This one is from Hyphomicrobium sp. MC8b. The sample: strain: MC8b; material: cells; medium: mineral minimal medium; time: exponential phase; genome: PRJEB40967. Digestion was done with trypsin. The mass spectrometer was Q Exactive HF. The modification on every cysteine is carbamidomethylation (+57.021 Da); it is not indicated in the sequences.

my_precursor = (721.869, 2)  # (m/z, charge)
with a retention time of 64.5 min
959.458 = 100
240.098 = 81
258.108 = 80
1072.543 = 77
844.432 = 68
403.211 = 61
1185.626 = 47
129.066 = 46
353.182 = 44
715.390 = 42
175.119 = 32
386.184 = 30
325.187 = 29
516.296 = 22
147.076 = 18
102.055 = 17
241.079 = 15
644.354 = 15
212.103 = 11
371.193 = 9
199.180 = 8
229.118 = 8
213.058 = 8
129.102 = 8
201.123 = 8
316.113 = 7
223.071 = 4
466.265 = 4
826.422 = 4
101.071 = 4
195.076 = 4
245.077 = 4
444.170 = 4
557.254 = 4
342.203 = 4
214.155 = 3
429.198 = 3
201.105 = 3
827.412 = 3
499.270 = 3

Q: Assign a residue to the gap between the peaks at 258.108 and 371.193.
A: The distance between the peaks is 113.085, which fits the residue mass of leucine or isoleucine (L/I), 113.084.

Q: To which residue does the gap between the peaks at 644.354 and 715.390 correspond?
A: The difference is 71.036, which corresponds to alanine (A), residue mass 71.037.

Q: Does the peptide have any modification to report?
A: Nope.

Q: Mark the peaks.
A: 175.119 is y1 +R, 403.211 is y3 +PM, 516.296 is y4 +L, 644.354 is y5 +Q, 715.390 is y6 +A, 844.432 is y7 +E, 959.458 is y8 +D, 1072.543 is y9 +I, 1185.626 is y10 +I, 258.108 is b2 +EQ, 371.193 is b3 +I, 386.184 is y3-17, 499.270 is y4-17, 826.422 is y7-18, 827.412 is y7-17, 240.098 is b2-18, 241.079 is b2-17, 353.182 is b3-18, 466.265 is b4-18, 102.055 is a1, 201.123 is int ID-28, 229.118 is int ID, 245.077 is int DE, 316.113 is int DEA, 342.203 is int IID, 429.198 is int IDEA, 444.170 is int DEAQ, 101.071 is imm(Q)

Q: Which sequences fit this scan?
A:
  EQIIDEAQLPMR: 99%

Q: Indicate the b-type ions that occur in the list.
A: b2 and b3.

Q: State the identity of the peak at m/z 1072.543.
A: The ion observed at m/z 1072.543 is y9. It represents the last 9 residues (IDEAQLPMR), charge 1+.

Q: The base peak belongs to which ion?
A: You are looking at y8 at m/z 959.458, which corresponds to the last 8 residues (DEAQLPMR), charge 1+.